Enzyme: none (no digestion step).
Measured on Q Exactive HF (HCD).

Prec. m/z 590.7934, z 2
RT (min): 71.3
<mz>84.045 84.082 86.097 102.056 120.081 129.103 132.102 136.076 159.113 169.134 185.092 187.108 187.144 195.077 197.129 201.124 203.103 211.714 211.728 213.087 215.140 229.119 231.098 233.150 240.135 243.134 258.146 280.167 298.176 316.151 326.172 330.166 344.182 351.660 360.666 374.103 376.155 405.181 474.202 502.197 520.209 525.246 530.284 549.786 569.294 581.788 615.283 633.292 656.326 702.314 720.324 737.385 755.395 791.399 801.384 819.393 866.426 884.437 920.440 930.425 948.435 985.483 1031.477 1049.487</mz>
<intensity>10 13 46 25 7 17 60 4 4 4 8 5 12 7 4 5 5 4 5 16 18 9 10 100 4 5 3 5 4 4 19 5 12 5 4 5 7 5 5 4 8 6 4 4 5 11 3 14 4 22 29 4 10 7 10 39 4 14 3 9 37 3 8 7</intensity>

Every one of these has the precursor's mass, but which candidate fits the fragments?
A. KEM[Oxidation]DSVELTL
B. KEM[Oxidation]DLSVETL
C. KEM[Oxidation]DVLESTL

The answer is B. Number of matched b and y ions: 8 for A, 12 for B and 8 for C.

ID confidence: 99%
Peak annotations: 84.045 E-H2O immonium, 84.082 K-NH3 immonium, 86.097 L/I immonium, 102.056 E immonium, 132.102 y1, 159.113 internal SV-CO, 187.108 internal SV, 201.124 internal LS, 203.103 internal ET-CO, 213.087 internal ET-H2O, 215.140 y2-H2O, 229.119 internal DL, 231.098 internal ET, 233.150 y2, 240.135 b2-H2O, 258.146 b2, 316.151 internal DLS, 330.166 internal VET, 344.182 y3-H2O, 351.660 b6-H2O 2+, 360.666 b6 2+, 376.155 internal M[Oxidation]DL, 405.181 b3, 502.197 b4-H2O, 520.209 b4, 525.246 b9 2+, 530.284 y5-H2O, 569.294 b5-CH4SO, 581.788 parent-H2O 2+, 615.283 b5-H2O, 633.292 b5, 656.326 b6-CH4SO, 702.314 b6-H2O, 720.324 b6, 755.395 b7-CH4SO, 791.399 a7, 801.384 b7-H2O, 819.393 b7, 884.437 b8-CH4SO, 920.440 a8, 930.425 b8-H2O, 948.435 b8, 985.483 b9-CH4SO, 1031.477 b9-H2O, 1049.487 b9